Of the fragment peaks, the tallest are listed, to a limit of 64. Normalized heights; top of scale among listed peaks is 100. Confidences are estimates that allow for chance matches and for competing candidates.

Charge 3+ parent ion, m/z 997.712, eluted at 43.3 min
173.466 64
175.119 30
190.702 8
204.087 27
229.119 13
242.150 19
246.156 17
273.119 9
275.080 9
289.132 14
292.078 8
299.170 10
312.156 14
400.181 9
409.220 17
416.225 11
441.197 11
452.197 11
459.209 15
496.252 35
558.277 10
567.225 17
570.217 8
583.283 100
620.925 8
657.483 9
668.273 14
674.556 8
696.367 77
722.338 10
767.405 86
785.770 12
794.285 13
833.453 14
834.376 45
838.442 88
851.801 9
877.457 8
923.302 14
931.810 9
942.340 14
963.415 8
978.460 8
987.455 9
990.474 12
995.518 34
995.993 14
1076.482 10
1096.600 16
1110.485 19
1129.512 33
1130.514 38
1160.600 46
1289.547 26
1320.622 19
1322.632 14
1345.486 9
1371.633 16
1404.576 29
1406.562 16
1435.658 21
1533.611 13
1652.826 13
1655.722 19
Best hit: C[+57.0215]KYDTC[+57.0215]NC[+57.0215]QNNEDC[+57.0215]MC[+57.0215]AALSSYAR 0.99
Calculated mass: 2990.1180 Da
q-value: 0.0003
Measured neutral mass: 2990.114 Da
Identified fragments:
583.28 y5
838.44 y8
767.41 y7
696.37 y6
1130.51 y10 isotope
496.25 y4
1129.51 y10
175.12 y1
1404.58 y12
1289.55 y11
567.23 b4
409.22 y3
246.16 y2
942.34 b7
289.13 b2
668.27 b5
923.30 b14-NH3++
1533.61 y13
794.29 b12++
785.77 b12-NH3++
452.20 b3
931.81 b14++
275.08 internal C[+57.0215]N
851.80 b13++
292.08 internal C[+57.0215]M

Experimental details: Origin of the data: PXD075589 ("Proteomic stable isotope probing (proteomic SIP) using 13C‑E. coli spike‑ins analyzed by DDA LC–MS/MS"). Conditions of this sample: organism: mouse gut microbiome with Escherichia coli spike-in; material: feces peptides spiked with E. coli peptides; treatment: 13C-labeled E. coli peptide spike-in; dose: 2 atom% 13C. Digestion was done with trypsin. Precursors were fragmented using HCD; instrument: Orbitrap Fusion.